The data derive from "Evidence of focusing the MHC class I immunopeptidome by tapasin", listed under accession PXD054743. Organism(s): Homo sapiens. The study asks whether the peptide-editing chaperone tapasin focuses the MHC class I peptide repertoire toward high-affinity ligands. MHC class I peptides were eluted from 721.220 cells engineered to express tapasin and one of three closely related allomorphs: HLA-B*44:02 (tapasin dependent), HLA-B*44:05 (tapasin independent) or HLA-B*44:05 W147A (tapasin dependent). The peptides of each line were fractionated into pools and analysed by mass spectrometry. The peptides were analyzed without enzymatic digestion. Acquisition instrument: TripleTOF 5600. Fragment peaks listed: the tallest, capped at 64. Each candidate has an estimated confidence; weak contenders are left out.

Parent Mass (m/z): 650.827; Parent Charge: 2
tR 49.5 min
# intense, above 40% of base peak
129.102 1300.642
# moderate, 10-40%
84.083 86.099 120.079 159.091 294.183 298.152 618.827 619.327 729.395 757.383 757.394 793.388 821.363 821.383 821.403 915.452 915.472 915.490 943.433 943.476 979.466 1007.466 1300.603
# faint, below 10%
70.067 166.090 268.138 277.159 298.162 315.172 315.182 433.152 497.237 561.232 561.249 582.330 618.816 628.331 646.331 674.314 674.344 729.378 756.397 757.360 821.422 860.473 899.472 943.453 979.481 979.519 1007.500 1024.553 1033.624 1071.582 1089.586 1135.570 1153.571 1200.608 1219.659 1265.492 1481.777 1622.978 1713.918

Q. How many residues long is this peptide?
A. Its length is 9 residues.

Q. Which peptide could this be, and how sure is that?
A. M[Oxidation]EQRLFWKF
Probability correct: 99%

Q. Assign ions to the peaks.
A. {"86.099": "Imm-L/I", "120.079": "Imm-F", "159.091": "Imm-W", "277.159": "y2-NH3", "294.183": "y2", "561.249": "b4", "618.827": "precursor-CH4SO 2+", "821.403": "b6", "943.476": "b7-CH4SO", "979.481": "a7", "1007.466": "b7", "1024.553": "y7", "1071.582": "b8-CH4SO", "1135.570": "b8"}

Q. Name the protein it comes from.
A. Protein JTB (JTB, O76095), residues 101 to 109.

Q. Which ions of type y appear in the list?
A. y2 and y7.

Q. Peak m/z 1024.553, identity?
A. The peak at m/z 1024.553 is assigned to y7, which represents the last 7 residues (QRLFWKF), charge 1+.

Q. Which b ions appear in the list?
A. b4, b6, b7 and b8.